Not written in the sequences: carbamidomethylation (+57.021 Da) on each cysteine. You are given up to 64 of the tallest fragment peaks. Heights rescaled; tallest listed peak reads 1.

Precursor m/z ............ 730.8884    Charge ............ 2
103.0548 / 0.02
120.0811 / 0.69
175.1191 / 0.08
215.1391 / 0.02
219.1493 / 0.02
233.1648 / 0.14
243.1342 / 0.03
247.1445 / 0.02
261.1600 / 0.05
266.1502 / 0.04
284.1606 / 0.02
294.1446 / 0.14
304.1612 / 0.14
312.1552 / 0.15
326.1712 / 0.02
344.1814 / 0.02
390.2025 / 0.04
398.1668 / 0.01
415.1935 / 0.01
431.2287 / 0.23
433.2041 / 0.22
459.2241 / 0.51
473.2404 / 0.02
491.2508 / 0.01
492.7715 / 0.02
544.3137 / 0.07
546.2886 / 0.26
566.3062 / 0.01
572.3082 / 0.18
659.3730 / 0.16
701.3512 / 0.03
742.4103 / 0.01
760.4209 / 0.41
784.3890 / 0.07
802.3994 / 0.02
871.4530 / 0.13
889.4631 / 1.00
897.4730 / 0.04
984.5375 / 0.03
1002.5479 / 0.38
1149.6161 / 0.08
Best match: [-17.0265]-QTVFIETLIEER (very strong)
Monoisotopic mass: 1459.7559 Da
Share of listed intensity explained: 98%
Organism: Homo sapiens
Residues the ladder does not order: Q1-V3
Ion assignments: 120.08 (immonium F), 175.12 (y(1)), 215.14 (TL internal), 219.15 (VF-CO internal), 233.16 (FI-CO internal), 243.13 (IE internal), 247.14 (VF internal), 261.16 (FI internal), 284.16 (a(3)), 294.14 (b(3)-H2O), 304.16 (y(2)), 312.16 (b(3)), 326.17 (IET-H2O internal), 344.18 (IET internal), 390.20 (FIE internal), 415.19 (y(3)-H2O), 431.23 (a(4)), 433.20 (y(3)), 459.22 (b(4)), 491.25 (FIET internal), 492.77 (y(8)-H2O++), 544.31 (a(5)), 546.29 (y(4)), 566.31 (y(9)-H2O++), 572.31 (b(5)), 659.37 (y(5)), 701.35 (b(6)), 742.41 (y(6)-H2O), 760.42 (y(6)), 784.39 (b(7)-H2O), 802.40 (b(7)), 871.45 (y(7)-H2O), 889.46 (y(7)), 897.47 (b(8)-H2O), 984.54 (y(8)-H2O), 1002.55 (y(8)), 1149.62 (y(9))

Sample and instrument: This sample is of Homo sapiens origin. Experimental condition: strain: U2OS; material: cells; method: Q Exactive HF. The peptides result from digestion with trypsin. Fragmentation: HCD.